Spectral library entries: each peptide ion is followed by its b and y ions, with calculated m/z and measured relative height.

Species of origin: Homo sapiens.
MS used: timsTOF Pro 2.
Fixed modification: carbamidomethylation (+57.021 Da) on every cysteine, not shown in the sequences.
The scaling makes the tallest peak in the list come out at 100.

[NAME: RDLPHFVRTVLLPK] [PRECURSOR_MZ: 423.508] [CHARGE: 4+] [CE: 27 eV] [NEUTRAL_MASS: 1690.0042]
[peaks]
244.166 : 71 (y2)
272.135 : 47 (b2)
385.219 : 100 (b3)
482.272 : 34 (b4)
511.288 : 49 (b8++)
536.847 : 38 (y9++)
561.812 : 52 (b9++)
569.402 : 50 (y5)
605.377 : 73 (y10++)
611.346 : 66 (b10++)
619.331 : 30 (b5)
653.903 : 65 (y11++)
667.888 : 43 (b11++)
724.430 : 46 (b12++)
766.399 : 22 (b6)
865.468 : 42 (b7)
925.619 : 47 (y8)

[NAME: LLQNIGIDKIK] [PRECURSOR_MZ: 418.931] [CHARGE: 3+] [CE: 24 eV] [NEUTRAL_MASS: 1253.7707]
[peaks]
227.175 : 44 (b2)
388.292 : 60 (y3)
393.758 : 94 (y7++)
450.779 : 68 (y8++)
469.277 : 100 (b4)
503.319 : 55 (y4)
571.351 : 60 (y10++)
616.403 : 16 (y5)
673.424 : 56 (y6)
786.508 : 51 (y7)
900.551 : 84 (y8)

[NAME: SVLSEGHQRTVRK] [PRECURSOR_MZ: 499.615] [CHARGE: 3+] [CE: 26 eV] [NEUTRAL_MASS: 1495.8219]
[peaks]
491.289 : 32 (y8++)
503.330 : 10 (y4)
555.810 : 22 (y9++)
599.326 : 77 (y10++)
655.868 : 100 (y11++)
675.865 : 29 (b12++)

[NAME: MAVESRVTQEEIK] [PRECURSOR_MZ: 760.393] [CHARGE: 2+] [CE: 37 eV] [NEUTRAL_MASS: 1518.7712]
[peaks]
260.197 : 62 (y2)
302.153 : 51 (b3)
389.239 : 51 (y3)
431.196 : 53 (b4)
518.282 : 79 (y4)
773.397 : 100 (b7)
874.445 : 69 (b8)
1002.504 : 42 (b9)
1131.546 : 62 (b10)
1260.589 : 24 (b11)
1373.673 : 8 (b12)

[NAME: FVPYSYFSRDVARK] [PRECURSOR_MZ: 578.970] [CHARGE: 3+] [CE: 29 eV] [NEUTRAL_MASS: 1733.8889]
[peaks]
247.144 : 12 (b2)
344.197 : 6 (b3)
372.727 : 8 (y6++)
473.319 : 7 (y4)
489.778 : 12 (y8++)
571.309 : 4 (y9++)
588.346 : 2 (y5)
614.825 : 18 (y10++)
681.330 : 9 (b11++)
696.357 : 24 (y11++)
716.848 : 2 (b12++)
744.883 : 100 (y12++)
794.418 : 6 (y13++)
794.899 : 9 (b13++)
831.480 : 6 (y7)
904.424 : 5 (b7)

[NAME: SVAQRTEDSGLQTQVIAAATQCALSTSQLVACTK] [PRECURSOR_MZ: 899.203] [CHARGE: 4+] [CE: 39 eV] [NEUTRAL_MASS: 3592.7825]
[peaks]
408.191 : 60 (y3)
479.228 : 100 (y4)
578.297 : 26 (y5)
604.321 : 62 (y11++)
643.352 : 46 (b6)
687.336 : 84 (b13++)
691.381 : 40 (y6)
751.366 : 53 (b14++)
772.395 : 34 (b7)
800.900 : 60 (b15++)
819.439 : 47 (y7)
834.408 : 61 (y15++)
857.442 : 55 (b16++)
892.961 : 64 (b17++)
906.471 : 39 (y8)
928.479 : 58 (b18++)
940.964 : 59 (y18++)
974.454 : 27 (b9)
997.506 : 27 (y19++)
1007.519 : 50 (y9)
1031.475 : 25 (b10)
1047.040 : 39 (y20++)
1094.551 : 49 (y10)
1144.559 : 28 (b11)
1161.593 : 6 (y22++)
1207.635 : 14 (y11)
1272.618 : 33 (b12)
1278.672 : 29 (y12)
1373.666 : 50 (b13)
1438.703 : 13 (y13)
1452.212 : 39 (b28++)
1501.724 : 27 (b14)
1558.288 : 43 (b30++)

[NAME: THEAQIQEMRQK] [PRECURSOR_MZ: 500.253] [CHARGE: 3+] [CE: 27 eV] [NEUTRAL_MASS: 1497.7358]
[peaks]
239.114 : 37 (b2)
281.660 : 15 (y4++)
340.672 : 17 (b6++)
346.181 : 18 (y5++)
368.156 : 32 (b3)
404.701 : 19 (b7++)
410.211 : 31 (y6++)
431.272 : 35 (y3)
439.194 : 30 (b4)
466.753 : 26 (y7++)
469.222 : 9 (b8++)
530.782 : 20 (y8++)
562.313 : 38 (y4)
566.301 : 18 (y9++)
567.252 : 100 (b5)
630.822 : 76 (y10++)
676.822 : 13 (b11++)
680.336 : 27 (b6)
691.356 : 79 (y5)
699.351 : 15 (y11++)
808.395 : 6 (b7)
819.414 : 41 (y6)
932.498 : 9 (y7)
937.437 : 10 (b8)
1060.557 : 10 (y8)
1068.478 : 15 (b9)

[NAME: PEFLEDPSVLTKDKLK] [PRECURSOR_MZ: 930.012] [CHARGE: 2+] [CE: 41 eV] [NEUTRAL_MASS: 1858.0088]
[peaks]
374.171 : 84 (b3)
388.292 : 46 (y3)
616.298 : 100 (b5)
731.325 : 73 (b6)
1128.699 : 59 (y10)
1228.610 : 41 (b11)
1356.705 : 31 (b12)
1372.768 : 27 (y12)

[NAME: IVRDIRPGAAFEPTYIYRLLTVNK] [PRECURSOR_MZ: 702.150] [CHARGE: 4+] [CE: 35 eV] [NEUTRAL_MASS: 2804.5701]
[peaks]
261.156 : 35 (y2)
369.261 : 37 (b3)
377.240 : 18 (b6++)
461.272 : 38 (y4)
484.288 : 100 (b4)
503.806 : 37 (y8++)
525.314 : 32 (b10++)
574.356 : 28 (y5)
598.849 : 55 (b11++)
663.370 : 37 (b12++)
687.440 : 36 (y6)
740.930 : 30 (y12++)
753.473 : 15 (b6)
762.420 : 36 (b14++)
843.541 : 17 (y7)
843.952 : 45 (b15++)
878.985 : 29 (y14++)
900.494 : 35 (b16++)
907.547 : 19 (b8)
982.025 : 30 (b17++)
1006.604 : 22 (y8)
1119.688 : 16 (y9)
1223.684 : 17 (b21++)

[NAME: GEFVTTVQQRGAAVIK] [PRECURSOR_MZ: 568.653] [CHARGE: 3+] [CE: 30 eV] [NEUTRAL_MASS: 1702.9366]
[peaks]
260.197 : 9 (y2)
334.140 : 5 (b3)
359.265 : 4 (y3)
430.302 : 3 (y4)
433.208 : 9 (b4)
485.793 : 12 (y9++)
534.256 : 4 (b5)
535.327 : 8 (y10++)
558.361 : 4 (y6)
585.851 : 16 (y11++)
602.309 : 3 (b11++)
635.304 : 3 (b6)
636.375 : 100 (y12++)
673.347 : 16 (b13++)
685.909 : 64 (y13++)
759.444 : 39 (y14++)
823.965 : 1 (y15++)
842.521 : 4 (y8)
862.430 : 6 (b8)
970.579 : 2 (y9)
990.489 : 5 (b9)
1069.648 : 2 (y10)
1170.695 : 5 (y11)
1271.743 : 5 (y12)

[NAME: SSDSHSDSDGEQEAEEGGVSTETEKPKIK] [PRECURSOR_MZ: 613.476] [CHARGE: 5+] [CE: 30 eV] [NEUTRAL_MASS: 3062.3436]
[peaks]
377.130 : 49 (b4)
514.189 : 32 (b5)
537.314 : 53 (y9++)
552.689 : 52 (b11++)
580.830 : 36 (y10++)
613.440 : 18 (y5)
616.719 : 45 (b12++)
630.364 : 61 (y11++)
658.875 : 45 (y12++)
681.240 : 56 (b13++)
687.385 : 100 (y13++)
716.248 : 40 (b7)
716.758 : 65 (b14++)
751.907 : 61 (y14++)
816.428 : 40 (y15++)
851.947 : 44 (y16++)
918.307 : 19 (b9)
972.572 : 18 (y8)
975.329 : 46 (b10)
1073.620 : 38 (y9)
1104.371 : 12 (b11)
1160.652 : 52 (y10)
1232.430 : 27 (b12)

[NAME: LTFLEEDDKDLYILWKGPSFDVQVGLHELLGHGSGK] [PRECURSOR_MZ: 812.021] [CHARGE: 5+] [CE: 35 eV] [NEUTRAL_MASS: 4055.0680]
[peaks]
362.207 : 57 (b3)
449.243 : 67 (y9++)
475.292 : 66 (b4)
485.247 : 62 (y5)
542.268 : 24 (y6)
574.315 : 28 (y11++)
602.825 : 72 (y12++)
603.780 : 52 (b10++)
604.334 : 17 (b5)
652.359 : 51 (y13++)
655.352 : 18 (y7)
660.322 : 81 (b11++)
716.389 : 59 (y14++)
741.854 : 56 (b12++)
765.923 : 5 (y15++)
798.396 : 10 (b13++)
823.436 : 100 (y16++)
896.971 : 44 (y17++)
897.479 : 22 (y9)
940.487 : 51 (y18++)
947.977 : 54 (b15++)
963.431 : 14 (b8)
989.013 : 71 (y19++)
1017.524 : 90 (y20++)
1034.538 : 34 (y10)
1147.622 : 10 (y11)
1174.611 : 56 (y22++)
1204.643 : 39 (y12)
1206.552 : 38 (b10)
1303.712 : 44 (y13)
1319.637 : 23 (b11)
1482.700 : 48 (b12)

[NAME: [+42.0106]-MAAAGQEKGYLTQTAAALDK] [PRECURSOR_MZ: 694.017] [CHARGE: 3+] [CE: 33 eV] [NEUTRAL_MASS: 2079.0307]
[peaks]
316.133 : 52 (b3)
387.170 : 66 (b4)
690.380 : 53 (y13++)
847.441 : 100 (y16++)
882.960 : 57 (y17++)
918.479 : 53 (y18++)
918.489 : 52 (y9)